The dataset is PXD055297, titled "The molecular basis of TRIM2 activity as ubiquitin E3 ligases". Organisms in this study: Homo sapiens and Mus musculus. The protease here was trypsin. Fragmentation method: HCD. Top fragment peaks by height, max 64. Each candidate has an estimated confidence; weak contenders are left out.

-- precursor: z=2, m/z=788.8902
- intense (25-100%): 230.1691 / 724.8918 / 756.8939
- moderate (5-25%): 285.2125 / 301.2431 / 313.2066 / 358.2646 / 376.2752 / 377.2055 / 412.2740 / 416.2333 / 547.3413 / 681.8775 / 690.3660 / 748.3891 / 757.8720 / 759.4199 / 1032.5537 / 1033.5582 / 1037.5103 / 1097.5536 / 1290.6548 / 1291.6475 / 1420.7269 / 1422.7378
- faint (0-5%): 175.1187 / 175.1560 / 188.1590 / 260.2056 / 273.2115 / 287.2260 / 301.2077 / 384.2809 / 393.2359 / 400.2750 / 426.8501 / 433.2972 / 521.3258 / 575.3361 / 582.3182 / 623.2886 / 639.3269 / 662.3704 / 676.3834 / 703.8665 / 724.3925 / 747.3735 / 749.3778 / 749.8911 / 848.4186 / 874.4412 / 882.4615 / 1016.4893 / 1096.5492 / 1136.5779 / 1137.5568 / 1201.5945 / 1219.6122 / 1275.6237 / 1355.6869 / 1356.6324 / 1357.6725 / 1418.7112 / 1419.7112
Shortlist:
1) (tmt)-M(ox)VYDM(ox)ENGK(tmt) | 0.90
Mods: a TMT 6/10/11-plex tag on the N-terminus, oxidation on M1, oxidation on M5 and a TMT 6/10/11-plex tag on K9
Theoretical neutral mass: 1575.7679 Da
Matched intensity: 37%
Source protein: Nicastrin (Ncstn, P57716)
Identified fragments:
cleaved tag: 230.1691
y1-H2O: 358.2646
y1: 376.2752
b1: 377.2055
b2-CH4SO: 412.2740
y2: 433.2972
y3: 547.3413
b3-CH4SO: 575.3361
y4: 676.3834
b4-CH4SO: 690.3660
p-CH4SO²⁺: 756.8939
y5-CH4SO: 759.4199
y6-CH4SO: 874.4412
y7-CH4SO: 1037.5103
y8-CH4SO: 1136.5779